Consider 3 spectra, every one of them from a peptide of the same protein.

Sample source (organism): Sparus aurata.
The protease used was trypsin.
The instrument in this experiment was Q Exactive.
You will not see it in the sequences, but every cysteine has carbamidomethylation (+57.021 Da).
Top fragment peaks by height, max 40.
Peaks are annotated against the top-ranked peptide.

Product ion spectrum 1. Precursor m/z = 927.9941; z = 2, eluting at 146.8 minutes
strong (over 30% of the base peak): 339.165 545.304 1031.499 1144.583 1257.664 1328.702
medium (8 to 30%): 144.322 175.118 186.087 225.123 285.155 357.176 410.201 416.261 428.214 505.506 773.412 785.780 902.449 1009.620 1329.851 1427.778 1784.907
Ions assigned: {"y(1) +R": 175.118, "y(4) +AAV": 416.261, "y(5) +E": 545.304, "y(7) +LD": 773.412, "y(8) +E": 902.449, "y(9) +E": 1031.499, "y(10) +L": 1144.583, "y(11) +L": 1257.664, "y(12) +A": 1328.702, "y(13) +V": 1427.778, "b(3) +ELN": 357.176, "b(4) +A": 428.214, "b(2)-H2O": 225.123, "b(3)-H2O": 339.165, "b(4)-H2O": 410.201, "internal-NA": 186.087, "internal-NAV": 285.155}
Hits: {"ELNAVALLEELDEAAVR": 0.99}

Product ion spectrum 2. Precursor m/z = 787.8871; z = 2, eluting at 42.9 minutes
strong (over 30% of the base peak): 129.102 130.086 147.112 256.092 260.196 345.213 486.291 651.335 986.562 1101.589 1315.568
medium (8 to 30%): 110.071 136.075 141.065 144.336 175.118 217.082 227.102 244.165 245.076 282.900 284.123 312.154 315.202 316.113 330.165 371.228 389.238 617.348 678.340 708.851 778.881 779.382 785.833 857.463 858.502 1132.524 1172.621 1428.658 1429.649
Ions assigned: {"y(1) +K": 147.112, "y(2) +L": 260.196, "y(3) +E": 389.238, "y(7)": 858.502, "y(8) +Q": 986.562, "y(9) +D": 1101.589, "y(10) +A": 1172.621, "y(11)++ +E": 651.335, "y(12)++ +D": 708.851, "b(12)": 1315.568, "b(13) +L": 1428.658, "y(1)-H2O": 129.102, "y(1)-NH3": 130.086, "y(3)-H2O": 371.228, "b(2)-H2O": 141.065, "b(3)-H2O": 256.092, "precursor-H2O++": 778.881, "internal-TD": 217.082, "internal-DE": 245.076, "internal-DEA": 316.113, "precursor-H2O++ 13C": 779.382, "b(13) 13C": 1429.649}
Hits: {"GTDEADQARLEELK": 0.99}

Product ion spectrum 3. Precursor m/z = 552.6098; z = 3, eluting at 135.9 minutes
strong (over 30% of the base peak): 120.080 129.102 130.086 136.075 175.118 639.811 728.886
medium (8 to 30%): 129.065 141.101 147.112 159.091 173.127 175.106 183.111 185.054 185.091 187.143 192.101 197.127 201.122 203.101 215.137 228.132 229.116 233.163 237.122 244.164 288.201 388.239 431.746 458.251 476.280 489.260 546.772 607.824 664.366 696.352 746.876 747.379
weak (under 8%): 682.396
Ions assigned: {"y(1) +R": 175.118, "y(3) +GR": 388.239, "y(7)++": 431.746, "y(8)++ +D": 489.260, "y(9)++ +D": 546.772, "y(10)++ +W": 639.811, "y(11)++ +L": 696.352, "y(12)++ +T": 746.876, "a(2)": 237.122, "internal-TL-CO": 187.143, "internal-TL-H2O": 197.127, "internal-TL": 215.137, "immonium F": 120.080, "immonium Y": 136.075, "immonium W": 159.091, "y(12)++ 13C": 747.379}
Hits: {"YTLWDDFLVDGRR": 0.99}

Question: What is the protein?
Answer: E1 ubiquitin-activating enzyme (uba7, A0A671XK77).

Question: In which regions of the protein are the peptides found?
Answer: ELNAVALLEELDEAAVR (319-335), GTDEADQARLEELK (777-790), YTLWDDFLVDGRR (913-925).

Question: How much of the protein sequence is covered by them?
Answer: 44 of 1012 residues, which is 4%.